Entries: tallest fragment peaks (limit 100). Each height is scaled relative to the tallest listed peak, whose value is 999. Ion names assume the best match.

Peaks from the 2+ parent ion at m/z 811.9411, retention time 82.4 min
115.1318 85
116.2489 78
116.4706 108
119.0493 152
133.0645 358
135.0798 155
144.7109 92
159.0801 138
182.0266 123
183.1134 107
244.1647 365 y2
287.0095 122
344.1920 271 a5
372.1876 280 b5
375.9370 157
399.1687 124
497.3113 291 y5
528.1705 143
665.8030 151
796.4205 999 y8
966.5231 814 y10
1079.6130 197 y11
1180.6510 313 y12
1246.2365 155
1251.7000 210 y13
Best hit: AGSGVATLGLPDSPGVPK (confidence 90%)
Modified residues: none
Elemental formula: C71H119N19O24
Bonds covered: 7 of 17
Neutral mass: 1621.868 Da
Residues the ladder does not order: A1-V5, G9-L10, P11-S13, P14-V16, P17-K18

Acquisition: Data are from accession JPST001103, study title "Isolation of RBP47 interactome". Origin (species): Arabidopsis thaliana. The sample: material: leaf; extract: anti-GFP immunoprecipitate, on-bead tryptic digest. The peptides result from digestion with trypsin. Data were collected on LTQ Orbitrap.